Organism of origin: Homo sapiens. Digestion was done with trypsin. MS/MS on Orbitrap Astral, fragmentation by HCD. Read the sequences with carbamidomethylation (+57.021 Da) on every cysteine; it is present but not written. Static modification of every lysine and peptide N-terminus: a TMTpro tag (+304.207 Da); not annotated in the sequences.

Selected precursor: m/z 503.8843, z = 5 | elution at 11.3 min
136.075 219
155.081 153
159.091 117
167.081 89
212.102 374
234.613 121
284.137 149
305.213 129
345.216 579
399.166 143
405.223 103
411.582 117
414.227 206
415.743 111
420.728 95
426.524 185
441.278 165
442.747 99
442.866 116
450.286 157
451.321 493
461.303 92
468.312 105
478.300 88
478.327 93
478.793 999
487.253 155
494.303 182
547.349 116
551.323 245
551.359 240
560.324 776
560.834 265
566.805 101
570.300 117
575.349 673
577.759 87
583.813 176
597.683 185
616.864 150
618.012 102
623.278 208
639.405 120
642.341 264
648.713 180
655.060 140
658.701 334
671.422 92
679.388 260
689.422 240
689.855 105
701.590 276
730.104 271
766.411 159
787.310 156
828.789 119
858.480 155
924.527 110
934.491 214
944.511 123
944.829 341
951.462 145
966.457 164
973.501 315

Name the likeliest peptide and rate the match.
VGNPWDPNVLYGPLHTK, 0.99

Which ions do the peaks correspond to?
136.075 imm(Y) | 155.081 GP internal | 159.091 imm(W) | 212.102 NP internal | 284.137 PW internal | 305.213 cleaved tag | 345.216 y3++ | 399.166 PWD internal | 405.223 GPLH internal | 411.582 y8+++ | 441.278 y5-H2O++ | 450.286 y5++ | 451.321 y1+ | 461.303 b2+ | 478.793 y6++ | 547.349 a3+ | 551.323 y7-H2O++ | 560.324 y7++ | 575.349 b3+ | 616.864 y8++ | 671.422 y3-H2O+ | 689.422 y3+ | 858.480 b5+ | 973.501 b6+

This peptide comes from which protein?
Alpha-aminoadipic semialdehyde dehydrogenase (ALDH7A1, P49419), residues 359 to 375.

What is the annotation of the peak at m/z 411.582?
m/z 411.582: y8+++, the last 8 residues (LYGPLHTK), charge 3+.

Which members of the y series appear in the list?
y1, y3, y5, y6, y7 and y8.